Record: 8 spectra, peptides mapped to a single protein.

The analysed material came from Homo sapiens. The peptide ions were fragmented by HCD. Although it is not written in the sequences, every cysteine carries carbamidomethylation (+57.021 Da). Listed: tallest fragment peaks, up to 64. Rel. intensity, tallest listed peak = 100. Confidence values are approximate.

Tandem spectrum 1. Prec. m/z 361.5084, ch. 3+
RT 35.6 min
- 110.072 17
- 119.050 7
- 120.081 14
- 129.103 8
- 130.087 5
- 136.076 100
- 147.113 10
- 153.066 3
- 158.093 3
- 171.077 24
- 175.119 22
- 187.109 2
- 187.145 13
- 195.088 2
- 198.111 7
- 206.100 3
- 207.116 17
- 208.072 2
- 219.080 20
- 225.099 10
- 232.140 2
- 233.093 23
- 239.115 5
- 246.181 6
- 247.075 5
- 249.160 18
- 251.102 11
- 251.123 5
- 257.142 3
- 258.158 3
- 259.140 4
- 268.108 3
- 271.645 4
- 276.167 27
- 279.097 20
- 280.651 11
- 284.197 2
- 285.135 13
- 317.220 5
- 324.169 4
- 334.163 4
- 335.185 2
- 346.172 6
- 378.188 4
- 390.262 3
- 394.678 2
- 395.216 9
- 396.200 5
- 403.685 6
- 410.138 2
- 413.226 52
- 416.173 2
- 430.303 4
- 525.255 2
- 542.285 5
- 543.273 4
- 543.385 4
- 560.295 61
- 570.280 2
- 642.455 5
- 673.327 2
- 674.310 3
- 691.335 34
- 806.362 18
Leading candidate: LYDMFHTR (confidence 0.99)
Fragment matches: 110.07 -> H immonium; 120.08 -> F immonium; 136.08 -> Y immonium; 158.09 -> y(1)-NH3; 175.12 -> y(1); 198.11 -> y(3)-H2O(2+); 207.12 -> y(3)(2+); 219.08 -> int. DM-CO; 239.12 -> int. HT; 247.08 -> int. DM; 249.16 -> a(2); 251.10 -> int. YD-CO; 257.14 -> int. FH-CO; 258.16 -> y(2)-H2O; 271.65 -> y(4)-H2O(2+); 276.17 -> y(2); 279.10 -> int. YD; 280.65 -> y(4)(2+); 285.14 -> int. FH; 346.17 -> y(5)(2+); 394.68 -> y(6)-H2O(2+); 395.22 -> y(3)-H2O; 396.20 -> y(3)-NH3; 403.69 -> y(6)(2+); 410.14 -> int. YDM; 413.23 -> y(3); 416.17 -> int. MFH; 542.29 -> y(4)-H2O; 543.27 -> y(4)-NH3; 560.30 -> y(4); 673.33 -> y(5)-H2O; 674.31 -> y(5)-NH3; 691.34 -> y(5); 806.36 -> y(6)

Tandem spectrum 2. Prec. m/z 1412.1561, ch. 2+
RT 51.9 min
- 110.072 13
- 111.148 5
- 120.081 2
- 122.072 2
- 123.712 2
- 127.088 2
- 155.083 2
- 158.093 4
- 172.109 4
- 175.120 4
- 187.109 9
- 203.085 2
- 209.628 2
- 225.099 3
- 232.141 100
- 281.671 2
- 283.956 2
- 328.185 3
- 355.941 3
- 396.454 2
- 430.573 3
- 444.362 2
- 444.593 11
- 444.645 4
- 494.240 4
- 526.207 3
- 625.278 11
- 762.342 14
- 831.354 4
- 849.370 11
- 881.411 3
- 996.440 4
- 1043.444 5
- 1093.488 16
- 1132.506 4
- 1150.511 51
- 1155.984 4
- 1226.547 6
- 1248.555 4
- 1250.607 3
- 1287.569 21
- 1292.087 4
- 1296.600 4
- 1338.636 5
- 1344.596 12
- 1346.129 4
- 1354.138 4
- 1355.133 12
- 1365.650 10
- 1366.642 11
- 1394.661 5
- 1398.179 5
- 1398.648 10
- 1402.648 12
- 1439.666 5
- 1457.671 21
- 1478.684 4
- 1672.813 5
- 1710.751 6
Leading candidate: VLCVQIAGLCHDLGHGPFSHMFDGR (confidence 0.90)
Fragment matches: 110.07 -> H immonium; 120.08 -> F immonium; 127.09 -> int. GP-CO; 155.08 -> int. GP; 158.09 -> y(1)-NH3; 175.12 -> y(1); 225.10 -> int. SH; 232.14 -> y(2); 494.24 -> y(4); 526.21 -> int. LCHD; 625.28 -> y(5); 762.34 -> y(6); 831.35 -> y(7)-H2O; 849.37 -> y(7); 996.44 -> y(8); 1093.49 -> y(9); 1132.51 -> y(10)-H2O; 1150.51 -> y(10); 1287.57 -> y(11); 1296.60 -> b(23)(2+); 1344.60 -> y(12); 1354.14 -> y(24)-NH3(2+); 1439.67 -> y(13)-H2O; 1457.67 -> y(13)

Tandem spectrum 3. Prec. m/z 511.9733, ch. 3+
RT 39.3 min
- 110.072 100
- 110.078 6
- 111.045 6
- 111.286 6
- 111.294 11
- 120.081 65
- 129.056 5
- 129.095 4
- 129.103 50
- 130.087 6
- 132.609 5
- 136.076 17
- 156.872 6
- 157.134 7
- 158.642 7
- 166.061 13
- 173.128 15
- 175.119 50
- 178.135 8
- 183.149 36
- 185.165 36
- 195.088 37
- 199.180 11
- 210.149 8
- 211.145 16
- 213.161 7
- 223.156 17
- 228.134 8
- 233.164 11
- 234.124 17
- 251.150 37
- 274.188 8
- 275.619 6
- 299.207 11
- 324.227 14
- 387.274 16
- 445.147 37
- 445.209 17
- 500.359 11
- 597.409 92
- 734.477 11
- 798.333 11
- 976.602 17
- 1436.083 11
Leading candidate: IHGHIELHPLLVR (confidence 0.99)
Fragment matches: 110.07 -> H immonium; 175.12 -> y(1); 183.15 -> int. PL-CO; 185.17 -> int. LV-CO; 195.09 -> int. HG; 211.15 -> int. PL; 213.16 -> int. LV; 223.16 -> a(2); 251.15 -> b(2); 274.19 -> y(2); 299.21 -> y(5)(2+); 324.23 -> int. PLL; 387.27 -> y(3); 500.36 -> y(4); 597.41 -> y(5); 734.48 -> y(6); 976.60 -> y(8)

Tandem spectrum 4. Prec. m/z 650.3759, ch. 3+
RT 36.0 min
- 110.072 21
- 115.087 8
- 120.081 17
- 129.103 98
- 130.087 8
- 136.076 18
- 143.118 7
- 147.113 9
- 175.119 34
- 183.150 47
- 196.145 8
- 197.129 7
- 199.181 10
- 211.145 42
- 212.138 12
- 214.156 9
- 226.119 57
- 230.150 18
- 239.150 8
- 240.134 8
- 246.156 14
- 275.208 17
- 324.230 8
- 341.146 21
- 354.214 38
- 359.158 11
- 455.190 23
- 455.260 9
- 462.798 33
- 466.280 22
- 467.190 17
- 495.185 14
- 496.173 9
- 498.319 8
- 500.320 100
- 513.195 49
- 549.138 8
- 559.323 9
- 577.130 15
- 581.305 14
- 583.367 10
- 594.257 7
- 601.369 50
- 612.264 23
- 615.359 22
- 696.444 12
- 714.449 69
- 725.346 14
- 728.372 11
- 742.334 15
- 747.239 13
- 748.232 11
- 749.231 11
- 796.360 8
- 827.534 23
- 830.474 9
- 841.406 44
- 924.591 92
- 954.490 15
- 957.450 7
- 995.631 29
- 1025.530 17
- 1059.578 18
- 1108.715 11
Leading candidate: TKPQDGDVIAPLITPQKK (confidence 0.99)
Fragment matches: 129.10 -> y(1)-H2O; 130.09 -> y(1)-NH3; 147.11 -> y(1); 183.15 -> int. PL-CO; 211.15 -> int. PL; 212.14 -> b(2)-H2O; 226.12 -> int. PQ; 230.15 -> b(2); 275.21 -> y(2); 324.23 -> int. PLI; 341.15 -> int. PQD; 354.21 -> int. KPQ; 455.26 -> b(4); 462.80 -> y(8)(2+); 498.32 -> y(9)(2+); 500.32 -> y(4); 513.20 -> int. PQDGD; 601.37 -> y(5); 612.26 -> int. PQDGDV; 696.44 -> y(6)-H2O; 714.45 -> y(6); 742.33 -> b(7); 827.53 -> y(7); 841.41 -> b(8); 924.59 -> y(8); 954.49 -> b(9); 995.63 -> y(9); 1025.53 -> b(10); 1108.72 -> y(10)

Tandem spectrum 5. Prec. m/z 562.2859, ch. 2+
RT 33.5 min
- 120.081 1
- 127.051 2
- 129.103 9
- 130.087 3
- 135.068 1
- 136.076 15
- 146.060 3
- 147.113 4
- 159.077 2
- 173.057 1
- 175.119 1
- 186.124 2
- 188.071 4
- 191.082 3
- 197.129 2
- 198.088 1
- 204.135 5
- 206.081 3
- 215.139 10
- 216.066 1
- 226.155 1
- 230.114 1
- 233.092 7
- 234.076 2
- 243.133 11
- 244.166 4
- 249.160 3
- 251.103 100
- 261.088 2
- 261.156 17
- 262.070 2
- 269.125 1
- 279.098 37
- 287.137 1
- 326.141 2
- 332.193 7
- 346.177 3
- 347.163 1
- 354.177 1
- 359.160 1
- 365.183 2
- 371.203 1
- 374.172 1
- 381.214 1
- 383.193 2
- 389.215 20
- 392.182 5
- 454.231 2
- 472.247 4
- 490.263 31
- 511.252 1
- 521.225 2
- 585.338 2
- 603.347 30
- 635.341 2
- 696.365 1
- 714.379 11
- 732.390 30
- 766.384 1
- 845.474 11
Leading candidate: DYIEITGAGGK (confidence 0.99)
Fragment matches: 129.10 -> y(1)-H2O; 130.09 -> y(1)-NH3; 136.08 -> Y immonium; 147.11 -> y(1); 159.08 -> int. TG; 186.12 -> y(2)-H2O; 197.13 -> int. IT-H2O; 204.14 -> y(2); 215.14 -> int. IT; 230.11 -> int. TGA; 243.13 -> int. IE; 251.10 -> a(2); 261.09 -> b(2)-H2O; 261.16 -> y(3); 279.10 -> b(2); 287.14 -> int. TGAG; 332.19 -> y(4); 374.17 -> b(3)-H2O; 389.22 -> y(5); 392.18 -> b(3); 472.25 -> y(6)-H2O; 490.26 -> y(6); 521.23 -> b(4); 585.34 -> y(7)-H2O; 603.35 -> y(7); 714.38 -> y(8)-H2O; 732.39 -> y(8); 845.47 -> y(9)

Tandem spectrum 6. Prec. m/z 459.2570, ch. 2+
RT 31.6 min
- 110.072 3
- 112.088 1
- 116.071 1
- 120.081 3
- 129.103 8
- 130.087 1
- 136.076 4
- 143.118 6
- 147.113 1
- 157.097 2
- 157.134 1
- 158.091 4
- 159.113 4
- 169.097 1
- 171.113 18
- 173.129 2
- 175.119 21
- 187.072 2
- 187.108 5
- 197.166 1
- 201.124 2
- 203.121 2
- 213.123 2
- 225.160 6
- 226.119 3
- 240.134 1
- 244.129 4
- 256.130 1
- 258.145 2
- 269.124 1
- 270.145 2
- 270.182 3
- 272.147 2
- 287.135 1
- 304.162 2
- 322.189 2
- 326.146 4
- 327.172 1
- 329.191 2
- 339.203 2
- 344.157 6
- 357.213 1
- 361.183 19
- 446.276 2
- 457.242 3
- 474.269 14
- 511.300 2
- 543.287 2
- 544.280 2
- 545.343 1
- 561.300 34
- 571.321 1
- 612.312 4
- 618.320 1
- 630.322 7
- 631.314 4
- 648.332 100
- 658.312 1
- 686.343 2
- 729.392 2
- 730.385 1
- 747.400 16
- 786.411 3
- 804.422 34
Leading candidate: LGVSSLGER (confidence 0.99)
Fragment matches: 112.09 -> R-NH3 immonium; 129.10 -> int. GV-CO; 143.12 -> a(2); 157.10 -> int. GV; 158.09 -> y(1)-NH3; 159.11 -> int. VS-CO; 169.10 -> int. VS-H2O; 171.11 -> b(2); 173.13 -> int. SL-CO; 175.12 -> y(1); 187.07 -> int. GE; 187.11 -> int. VS; 201.12 -> int. SL; 226.12 -> int. GVS-H2O; 240.13 -> int. SLG-H2O; 244.13 -> int. GVS; 258.15 -> int. SLG; 270.18 -> b(3); 272.15 -> y(5)-H2O(2+); 287.14 -> y(2)-NH3; 304.16 -> y(2); 339.20 -> b(4)-H2O; 344.16 -> y(3)-NH3; 357.21 -> b(4); 361.18 -> y(3); 457.24 -> y(4)-NH3; 474.27 -> y(4); 543.29 -> y(5)-H2O; 561.30 -> y(5); 630.32 -> y(6)-H2O; 648.33 -> y(6); 729.39 -> y(7)-H2O; 747.40 -> y(7); 786.41 -> y(8)-H2O; 804.42 -> y(8)

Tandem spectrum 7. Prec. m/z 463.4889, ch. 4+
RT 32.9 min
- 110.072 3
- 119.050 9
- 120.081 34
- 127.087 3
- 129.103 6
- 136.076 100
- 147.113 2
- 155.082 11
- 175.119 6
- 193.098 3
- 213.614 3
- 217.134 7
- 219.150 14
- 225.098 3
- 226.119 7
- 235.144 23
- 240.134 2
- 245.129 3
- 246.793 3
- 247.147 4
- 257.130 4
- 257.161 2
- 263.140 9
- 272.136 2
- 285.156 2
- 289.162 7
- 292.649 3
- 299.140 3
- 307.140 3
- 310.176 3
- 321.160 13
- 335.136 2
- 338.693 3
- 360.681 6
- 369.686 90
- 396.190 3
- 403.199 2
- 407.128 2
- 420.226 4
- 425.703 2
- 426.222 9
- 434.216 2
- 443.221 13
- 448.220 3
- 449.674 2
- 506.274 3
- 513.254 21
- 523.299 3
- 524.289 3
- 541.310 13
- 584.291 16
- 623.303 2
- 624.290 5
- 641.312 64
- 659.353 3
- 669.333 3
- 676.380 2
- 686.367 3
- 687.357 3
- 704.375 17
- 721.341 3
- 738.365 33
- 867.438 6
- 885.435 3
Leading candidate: KQLGGGYYVFPGASHNR (confidence 0.99)
Fragment matches: 110.07 -> H immonium; 120.08 -> F immonium; 127.09 -> int. PG-CO; 136.08 -> Y immonium; 155.08 -> int. PG; 175.12 -> y(1); 213.61 -> y(3)(2+); 217.13 -> int. FP-CO; 219.15 -> int. VF-CO; 225.10 -> int. SH; 226.12 -> int. PGA; 235.14 -> int. YV-CO; 240.13 -> b(2)-NH3; 245.13 -> int. FP; 246.79 -> y(7)(3+); 247.15 -> int. VF; 257.13 -> y(4)(2+); 257.16 -> b(2); 263.14 -> int. YV; 272.14 -> y(2)-NH3; 285.16 -> int. LGGG; 289.16 -> y(2); 292.65 -> y(5)(2+); 321.16 -> y(6)(2+); 335.14 -> int. GGGY; 360.68 -> y(7)-H2O(2+); 369.69 -> y(7)(2+); 426.22 -> y(3); 443.22 -> y(8)(2+); 513.25 -> y(4); 523.30 -> b(6)-H2O; 524.29 -> b(6)-NH3; 541.31 -> b(6); 584.29 -> y(5); 623.30 -> y(6)-H2O; 624.29 -> y(6)-NH3; 641.31 -> y(6); 676.38 -> a(7); 686.37 -> b(7)-H2O; 704.38 -> b(7); 721.34 -> y(7)-NH3; 738.37 -> y(7); 867.44 -> b(8); 885.44 -> y(8)

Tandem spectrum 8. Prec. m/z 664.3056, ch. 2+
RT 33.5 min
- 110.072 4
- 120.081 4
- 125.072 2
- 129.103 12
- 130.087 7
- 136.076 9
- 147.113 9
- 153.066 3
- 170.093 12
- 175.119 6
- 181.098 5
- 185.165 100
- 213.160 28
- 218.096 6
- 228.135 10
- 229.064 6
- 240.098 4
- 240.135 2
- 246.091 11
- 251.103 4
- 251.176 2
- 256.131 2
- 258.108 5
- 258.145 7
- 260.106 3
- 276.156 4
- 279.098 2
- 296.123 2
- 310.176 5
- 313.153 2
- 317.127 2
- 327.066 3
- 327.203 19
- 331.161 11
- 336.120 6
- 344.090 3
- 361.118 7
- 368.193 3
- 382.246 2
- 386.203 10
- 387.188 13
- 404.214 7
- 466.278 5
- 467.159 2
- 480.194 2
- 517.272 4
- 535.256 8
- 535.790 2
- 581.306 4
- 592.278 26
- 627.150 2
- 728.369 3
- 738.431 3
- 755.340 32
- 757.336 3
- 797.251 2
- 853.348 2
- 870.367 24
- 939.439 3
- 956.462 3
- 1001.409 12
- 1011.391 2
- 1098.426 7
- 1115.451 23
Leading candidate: VINMDYGMQEK (confidence 0.99)
Fragment matches: 129.10 -> y(1)-H2O; 130.09 -> y(1)-NH3; 136.08 -> Y immonium; 147.11 -> y(1); 185.17 -> a(2); 213.16 -> b(2); 218.10 -> int. NM-CO; 228.14 -> int. IN; 240.10 -> int. QE-H2O; 246.09 -> int. NM; 251.10 -> int. DY-CO; 258.11 -> int. QE; 258.15 -> y(2)-H2O; 260.11 -> int. MQ; 276.16 -> y(2); 279.10 -> int. DY; 310.18 -> b(3)-NH3; 317.13 -> int. GMQ; 327.20 -> b(3); 336.12 -> int. DYG; 361.12 -> int. NMD; 386.20 -> y(3)-H2O; 387.19 -> y(3)-NH3; 404.21 -> y(3); 467.16 -> int. MDYG; 480.19 -> int. YGMQ; 535.26 -> y(4); 592.28 -> y(5); 755.34 -> y(6); 853.35 -> y(7)-NH3; 870.37 -> y(7); 1001.41 -> y(8); 1098.43 -> y(9)-NH3; 1115.45 -> y(9)

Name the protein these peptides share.
Deoxynucleoside triphosphate triphosphohydrolase SAMHD1 (SAMHD1, Q9Y3Z3).

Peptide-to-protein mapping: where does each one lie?
LGVSSLGER (89-97), IHGHIELHPLLVR (122-134), KQLGGGYYVFPGASHNR (148-164), VLCVQIAGLCHDLGHGPFSHMFDGR (196-220), LYDMFHTR (359-366), DYIEITGAGGK (395-405), VINMDYGMQEK (502-512), TKPQDGDVIAPLITPQKK (579-596).

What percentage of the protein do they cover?
112/626 residues (18%).